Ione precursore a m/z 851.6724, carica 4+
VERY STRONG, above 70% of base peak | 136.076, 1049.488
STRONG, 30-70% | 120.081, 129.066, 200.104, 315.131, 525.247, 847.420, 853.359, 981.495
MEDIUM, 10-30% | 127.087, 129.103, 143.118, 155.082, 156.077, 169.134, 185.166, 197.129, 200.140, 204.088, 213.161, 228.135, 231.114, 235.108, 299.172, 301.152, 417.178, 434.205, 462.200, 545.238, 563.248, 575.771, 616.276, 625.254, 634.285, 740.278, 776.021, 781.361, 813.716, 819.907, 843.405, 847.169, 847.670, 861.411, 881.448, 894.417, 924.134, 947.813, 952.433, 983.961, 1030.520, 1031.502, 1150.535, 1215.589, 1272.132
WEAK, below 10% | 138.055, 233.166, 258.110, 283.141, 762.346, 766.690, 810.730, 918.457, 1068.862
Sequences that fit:
- GAADFTAQVIVLNHPGQISNGYTPVLDC[Carbamidomethyl]HTAH (prob. 99%)
Mods: carbamidomethylation on C28
Elemental formula: C149H227N43O47S
Calculated mass: 3402.6415 Da
Matched intensity: 84%
Bonds covered: 17 of 31
Specificity: one end was not made by the enzyme
Residues whose order the peaks leave open: G1-A2, V11-H14, P15-Y22, C28-A31
Peak annotations: [(1049.49, "y9"), (136.08, "immonium Y"), (120.08, "immonium F"), (525.25, "y9++"), (200.10, "b3"), (129.07, "b2"), (315.13, "b4"), (853.36, "y7"), (981.50, "y27+++"), (847.42, "precursor-NH3++++"), (156.08, "y1"), (847.67, "precursor-NH3++++ isotope"), (462.20, "b5"), (155.08, "PG internal"), (947.81, "y26+++"), (169.13, "PV-CO internal"), (740.28, "y6"), (1150.54, "y10"), (563.25, "b6"), (625.25, "y5"), (924.13, "y25+++"), (197.13, "PV internal"), (575.77, "y10++"), (1030.52, "y28+++"), (185.17, "VI-CO internal"), (301.15, "TAQ internal"), (1272.13, "y23++"), (127.09, "PG-CO internal"), (847.17, "precursor-H2O++++"), (881.45, "y24+++"), (634.29, "b7"), (299.17, "AQV internal"), (861.41, "b9"), (213.16, "VI internal"), (952.43, "y8"), (434.21, "a5"), (200.14, "QV-CO internal"), (1215.59, "y22++"), (545.24, "b6-H2O"), (616.28, "b7-H2O"), (228.14, "QV internal"), (983.96, "y18++"), (843.41, "b9-H2O"), (1068.86, "y29+++"), (762.35, "b8"), (810.73, "y22+++"), (283.14, "PGQ internal"), (258.11, "AAD internal")]

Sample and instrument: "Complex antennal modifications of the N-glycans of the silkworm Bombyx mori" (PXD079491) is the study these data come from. Taxon: Bombyx mori. The study characterises the N-glycome and N-glycoproteome of the silkworm Bombyx mori larvae and pupae, including virus-susceptible and virus-resistant strains, and finds glucuronylated and phosphorylcholine-modified glycans. The deposited run is a HILIC-enriched tryptic glycopeptide sample used to identify which proteins carry these glycans. Sample conditions: extract: HILIC glycopeptide enrichment, trypsin in-solution digest. Digestion was done with trypsin. MS instrument: Q Exactive HF | fragmentation: HCD.